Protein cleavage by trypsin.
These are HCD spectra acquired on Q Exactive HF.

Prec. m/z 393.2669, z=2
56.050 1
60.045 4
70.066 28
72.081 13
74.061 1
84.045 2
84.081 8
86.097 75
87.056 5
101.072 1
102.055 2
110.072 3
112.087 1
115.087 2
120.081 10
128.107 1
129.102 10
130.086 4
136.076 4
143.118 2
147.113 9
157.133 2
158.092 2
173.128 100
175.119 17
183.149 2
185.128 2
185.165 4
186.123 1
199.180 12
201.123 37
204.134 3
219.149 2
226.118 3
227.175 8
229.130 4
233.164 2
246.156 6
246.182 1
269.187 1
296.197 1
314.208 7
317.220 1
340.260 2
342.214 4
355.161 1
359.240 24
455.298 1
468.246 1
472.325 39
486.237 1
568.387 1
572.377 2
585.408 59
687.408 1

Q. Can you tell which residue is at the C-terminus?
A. Arginine, R.

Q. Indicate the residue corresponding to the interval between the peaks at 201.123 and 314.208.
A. The residue mass of leucine or isoleucine (L/I) is 113.084, which matches the gap of 113.085.

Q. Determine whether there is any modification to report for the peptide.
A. Nope.

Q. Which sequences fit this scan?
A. SLLLLAR
Chance of being right: 0.99

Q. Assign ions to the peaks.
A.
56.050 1 n/a
60.045 4 a1
70.066 28 n/a
72.081 13 n/a
74.061 1 n/a
84.045 2 n/a
84.081 8 n/a
86.097 75 L/I immonium
87.056 5 n/a
101.072 1 n/a
102.055 2 n/a
110.072 3 n/a
112.087 1 R-NH3 immonium
115.087 2 n/a
120.081 10 n/a
128.107 1 n/a
129.102 10 n/a
130.086 4 n/a
136.076 4 n/a
143.118 2 n/a
147.113 9 n/a
157.133 2 int. LA-CO
158.092 2 y1-NH3
173.128 100 a2
175.119 17 y1
183.149 2 n/a
185.128 2 int. LA
185.165 4 n/a
186.123 1 n/a
199.180 12 int. LL-CO
201.123 37 b2
204.134 3 n/a
219.149 2 n/a
226.118 3 n/a
227.175 8 int. LL
229.130 4 y2-NH3
233.164 2 n/a
246.156 6 y2
246.182 1 n/a
269.187 1 n/a
296.197 1 b3-H2O
314.208 7 b3
317.220 1 n/a
340.260 2 int. LLL
342.214 4 y3-NH3
355.161 1 n/a
359.240 24 y3
455.298 1 y4-NH3
468.246 1 n/a
472.325 39 y4
486.237 1 n/a
568.387 1 y5-NH3
572.377 2 n/a
585.408 59 y5
687.408 1 n/a

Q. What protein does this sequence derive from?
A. Carboxypeptidase N subunit 2 (CPN2, P22792), residues 11 to 17; the same sequence is also encoded elsewhere (other genes: 1).

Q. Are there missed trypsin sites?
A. No site was missed.

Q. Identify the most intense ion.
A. m/z 173.128 corresponds to a2, i.e. the first 2 residues (SL), charge 1+, minus CO.